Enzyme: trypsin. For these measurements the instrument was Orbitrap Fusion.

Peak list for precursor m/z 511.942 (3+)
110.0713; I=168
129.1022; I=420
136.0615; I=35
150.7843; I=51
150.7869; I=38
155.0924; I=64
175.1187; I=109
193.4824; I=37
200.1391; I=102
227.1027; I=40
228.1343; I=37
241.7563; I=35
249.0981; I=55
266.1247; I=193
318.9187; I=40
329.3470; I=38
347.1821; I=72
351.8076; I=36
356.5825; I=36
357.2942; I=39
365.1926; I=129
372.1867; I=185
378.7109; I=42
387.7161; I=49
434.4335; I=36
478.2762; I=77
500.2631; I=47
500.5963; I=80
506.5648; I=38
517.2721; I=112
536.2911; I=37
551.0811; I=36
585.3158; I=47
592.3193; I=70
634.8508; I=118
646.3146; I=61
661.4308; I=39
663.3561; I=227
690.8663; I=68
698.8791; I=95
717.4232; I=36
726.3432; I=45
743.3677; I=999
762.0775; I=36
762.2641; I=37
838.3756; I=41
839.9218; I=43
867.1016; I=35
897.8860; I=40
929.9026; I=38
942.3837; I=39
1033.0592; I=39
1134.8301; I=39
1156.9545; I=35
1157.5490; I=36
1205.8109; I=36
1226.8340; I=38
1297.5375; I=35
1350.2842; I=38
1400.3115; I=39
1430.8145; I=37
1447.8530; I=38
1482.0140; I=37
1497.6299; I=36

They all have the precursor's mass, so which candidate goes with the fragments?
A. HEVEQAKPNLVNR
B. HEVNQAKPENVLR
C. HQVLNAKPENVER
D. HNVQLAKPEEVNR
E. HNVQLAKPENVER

The answer is C, HQVLNAKPENVER.

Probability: 0.99
Explained peaks: {"imm(H)": 110.0713, "y(1)": 175.1187, "internal AK": 200.1391, "internal PE": 227.1027, "internal QV": 228.1343, "b(2)-NH3": 249.0981, "b(2)": 266.1247, "b(3)-H2O": 347.1821, "b(3)": 365.1926, "y(6)++": 372.1867, "b(7)-NH3++": 387.7161, "b(4)": 478.2762, "y(4)": 517.2721, "y(10)++": 585.3158, "b(5)": 592.3193, "y(11)++": 634.8508, "y(5)": 646.3146, "b(6)": 663.3561, "y(12)++": 698.8791, "y(6)-NH3": 726.3432, "y(6)": 743.3677}